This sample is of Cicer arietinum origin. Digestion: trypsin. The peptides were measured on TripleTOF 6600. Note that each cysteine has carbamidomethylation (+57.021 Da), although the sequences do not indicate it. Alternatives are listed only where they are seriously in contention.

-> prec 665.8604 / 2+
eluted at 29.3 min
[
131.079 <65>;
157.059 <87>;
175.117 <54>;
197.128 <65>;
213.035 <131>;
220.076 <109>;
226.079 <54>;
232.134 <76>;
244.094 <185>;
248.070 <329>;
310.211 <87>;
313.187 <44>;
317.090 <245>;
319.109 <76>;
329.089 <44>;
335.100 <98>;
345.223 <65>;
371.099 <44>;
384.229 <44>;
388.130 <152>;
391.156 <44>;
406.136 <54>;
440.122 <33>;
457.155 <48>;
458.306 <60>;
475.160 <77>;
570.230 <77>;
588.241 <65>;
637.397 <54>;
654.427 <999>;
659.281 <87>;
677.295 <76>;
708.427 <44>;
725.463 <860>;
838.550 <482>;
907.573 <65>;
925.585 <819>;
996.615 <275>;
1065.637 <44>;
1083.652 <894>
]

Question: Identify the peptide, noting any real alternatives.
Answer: SCSASLAPVILGR
Probability: 99%
Close rivals: none

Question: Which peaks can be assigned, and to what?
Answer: 175.12 -> y(1), 197.13 -> PV internal, 220.08 -> a(2), 248.07 -> b(2), 310.21 -> PVI internal, 317.09 -> b(3)-H2O, 335.10 -> b(3), 345.22 -> y(3), 388.13 -> b(4)-H2O, 406.14 -> b(4), 458.31 -> y(4), 475.16 -> b(5)-H2O, 588.24 -> b(6)-H2O, 637.40 -> y(6)-NH3, 654.43 -> y(6), 659.28 -> b(7)-H2O, 677.30 -> b(7), 708.43 -> y(7)-NH3, 725.46 -> y(7), 838.55 -> y(8), 907.57 -> y(9)-H2O, 925.59 -> y(9), 996.62 -> y(10), 1065.64 -> y(11)-H2O, 1083.65 -> y(11)

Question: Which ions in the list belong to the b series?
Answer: b2, b3, b4 and b7.

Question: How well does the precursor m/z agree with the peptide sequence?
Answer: Using the theoretical m/z of 665.8610, one obtains an error of -0.9 ppm.

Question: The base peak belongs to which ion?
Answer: The ion y(6) accounts for m/z 654.427: the last 6 residues (PVILGR), charge 1+.